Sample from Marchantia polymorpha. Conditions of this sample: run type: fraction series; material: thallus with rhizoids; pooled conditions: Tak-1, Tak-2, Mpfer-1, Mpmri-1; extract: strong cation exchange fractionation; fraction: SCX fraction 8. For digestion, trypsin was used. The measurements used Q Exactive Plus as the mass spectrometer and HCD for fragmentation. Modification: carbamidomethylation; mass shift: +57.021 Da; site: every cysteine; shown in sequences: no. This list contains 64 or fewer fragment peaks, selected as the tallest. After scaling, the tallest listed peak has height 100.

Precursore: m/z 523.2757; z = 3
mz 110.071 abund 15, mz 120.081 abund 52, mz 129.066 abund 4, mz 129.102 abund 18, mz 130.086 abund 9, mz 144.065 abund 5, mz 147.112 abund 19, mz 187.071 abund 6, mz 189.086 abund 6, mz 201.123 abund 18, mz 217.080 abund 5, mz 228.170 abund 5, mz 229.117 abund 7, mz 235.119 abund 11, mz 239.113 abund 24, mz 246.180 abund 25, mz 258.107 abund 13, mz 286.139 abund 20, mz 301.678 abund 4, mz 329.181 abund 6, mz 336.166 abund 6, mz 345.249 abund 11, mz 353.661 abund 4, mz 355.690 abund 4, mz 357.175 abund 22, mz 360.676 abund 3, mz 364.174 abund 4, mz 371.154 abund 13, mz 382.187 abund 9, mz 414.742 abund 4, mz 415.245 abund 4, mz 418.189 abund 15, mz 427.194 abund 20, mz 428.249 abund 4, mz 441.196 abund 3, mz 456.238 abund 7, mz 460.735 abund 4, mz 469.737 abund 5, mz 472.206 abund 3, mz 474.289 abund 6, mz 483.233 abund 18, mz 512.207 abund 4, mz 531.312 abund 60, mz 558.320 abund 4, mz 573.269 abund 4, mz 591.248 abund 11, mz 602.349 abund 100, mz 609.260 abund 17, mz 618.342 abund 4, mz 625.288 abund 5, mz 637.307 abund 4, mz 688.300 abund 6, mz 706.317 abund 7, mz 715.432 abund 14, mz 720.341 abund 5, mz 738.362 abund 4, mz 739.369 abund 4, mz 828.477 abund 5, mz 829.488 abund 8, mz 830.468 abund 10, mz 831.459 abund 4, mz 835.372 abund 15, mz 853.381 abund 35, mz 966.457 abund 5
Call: FPHTPGTDIAGEVVK
Conf.: 99%
Mods: none
Elemental formula: C71H110N18O22
Precursor mass error: +0.7 ppm
Matched intensity: 81%
Bonds covered: 10 of 14
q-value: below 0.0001
Observed mass: 1566.805 Da
Marked peaks: y1 at 147.112, y2 at 246.180, y3 at 345.249, y4 at 474.289, y5 at 531.312, y6 at 602.349, y6 2+ at 301.678, y7 at 715.432, b3 at 382.187, b4 at 483.233, b6 at 637.307, b8 at 853.381, b8 2+ at 427.194, b9 at 966.457, y1-H2O at 129.102, y1-NH3 at 130.086, y2-H2O at 228.170, b3-H2O at 364.174, b7-H2O at 720.341, b7-H2O 2+ at 360.676, b8-H2O at 835.372, b8-H2O 2+ at 418.189, internal AG at 129.066, internal GE at 187.071, internal TD-CO at 189.086, internal DI-CO at 201.123, internal TD at 217.080, internal DI at 229.117, internal PH at 235.119, internal HT at 239.113, internal AGE at 258.107, internal GEV at 286.139, internal PHT at 336.166, internal TPGT at 357.175, internal PGTD at 371.154, immonium H at 110.071, immonium F at 120.081